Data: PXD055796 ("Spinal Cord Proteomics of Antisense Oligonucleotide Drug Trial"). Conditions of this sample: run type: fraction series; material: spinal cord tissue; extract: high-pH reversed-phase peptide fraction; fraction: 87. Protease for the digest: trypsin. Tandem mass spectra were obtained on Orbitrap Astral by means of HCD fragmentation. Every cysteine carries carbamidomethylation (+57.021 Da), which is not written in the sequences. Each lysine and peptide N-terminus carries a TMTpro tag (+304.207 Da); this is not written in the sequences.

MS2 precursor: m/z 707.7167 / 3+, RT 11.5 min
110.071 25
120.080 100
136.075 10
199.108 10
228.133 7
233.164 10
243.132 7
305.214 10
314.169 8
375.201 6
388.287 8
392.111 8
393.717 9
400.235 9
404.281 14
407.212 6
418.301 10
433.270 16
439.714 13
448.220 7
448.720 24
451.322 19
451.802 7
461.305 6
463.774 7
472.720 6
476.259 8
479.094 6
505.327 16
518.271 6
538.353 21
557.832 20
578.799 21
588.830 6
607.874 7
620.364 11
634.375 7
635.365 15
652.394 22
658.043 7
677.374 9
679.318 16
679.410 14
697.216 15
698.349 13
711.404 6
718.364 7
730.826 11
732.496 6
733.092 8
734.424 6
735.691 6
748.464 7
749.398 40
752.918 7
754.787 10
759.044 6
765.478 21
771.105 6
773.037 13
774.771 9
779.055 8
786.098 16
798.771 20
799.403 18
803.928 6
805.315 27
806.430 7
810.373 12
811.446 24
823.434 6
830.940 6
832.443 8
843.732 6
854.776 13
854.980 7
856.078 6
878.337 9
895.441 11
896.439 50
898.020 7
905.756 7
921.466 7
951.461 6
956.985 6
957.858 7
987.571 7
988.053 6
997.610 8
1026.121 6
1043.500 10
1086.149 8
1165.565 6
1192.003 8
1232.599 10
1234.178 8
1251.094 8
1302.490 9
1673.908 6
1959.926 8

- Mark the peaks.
  Imm-F 120.080; tag ion 305.214; int LEA 314.169; int DEM[Oxidation] 392.111; b1 404.281; y1 451.322; b2 505.327; y2 538.353; b3 620.364; y3-H2O 634.375; y3-NH3 635.365; y3 652.394; y4-NH3 748.464; b4 749.398; y4 765.478; b5 896.439; b6 1043.500

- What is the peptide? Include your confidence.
  VTDEM[Oxidation]FLEALNSK
ID confidence: near certain, 99%
Other candidates: none found

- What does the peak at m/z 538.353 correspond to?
  What appears at m/z 538.353 is y2, namely the last 2 residues (SK), charge 1+.